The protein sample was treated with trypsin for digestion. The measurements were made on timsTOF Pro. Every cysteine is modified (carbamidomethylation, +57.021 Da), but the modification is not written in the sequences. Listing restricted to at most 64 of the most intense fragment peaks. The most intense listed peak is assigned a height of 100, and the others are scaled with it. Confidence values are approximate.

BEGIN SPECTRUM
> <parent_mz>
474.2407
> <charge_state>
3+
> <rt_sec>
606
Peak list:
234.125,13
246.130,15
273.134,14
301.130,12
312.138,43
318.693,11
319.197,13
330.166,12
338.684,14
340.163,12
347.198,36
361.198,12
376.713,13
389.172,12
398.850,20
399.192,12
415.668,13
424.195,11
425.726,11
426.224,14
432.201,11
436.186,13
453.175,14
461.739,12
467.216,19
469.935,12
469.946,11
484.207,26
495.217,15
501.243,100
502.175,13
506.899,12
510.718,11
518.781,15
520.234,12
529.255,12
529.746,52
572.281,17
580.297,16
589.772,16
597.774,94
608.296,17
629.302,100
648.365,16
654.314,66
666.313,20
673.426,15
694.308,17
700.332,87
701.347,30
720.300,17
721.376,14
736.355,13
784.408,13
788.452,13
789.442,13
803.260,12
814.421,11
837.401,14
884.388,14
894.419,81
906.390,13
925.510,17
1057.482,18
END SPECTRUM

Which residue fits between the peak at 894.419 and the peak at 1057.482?
The gap amounts to 163.063; the matching residue is tyrosine (Y) at residue mass 163.063.

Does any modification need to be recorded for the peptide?
Nope.

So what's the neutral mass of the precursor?
1419.700 Da, where the mass equals 3 times (m/z − 1.00728).

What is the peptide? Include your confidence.
1. ILHYGHAGAPNDR (99%)

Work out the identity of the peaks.
- y_4, 501.243
- y_5 +A, 572.281
- y_6 +G, 629.302
- y_7 +A, 700.332
- y_8 +H, 837.401
- y_9 +G, 894.419
- y_10 +Y, 1057.482
- y_10 2+, 529.255
- y_11 2+ +H, 597.774
- y_11 3+, 398.850
- y_12 2+ +L, 654.314
- b_6, 721.376
- b_6 2+, 361.198
- y_10-H2O 2+, 520.234
- int. HY-CO, 273.134
- int. HY, 301.130
- int. GAPN, 340.163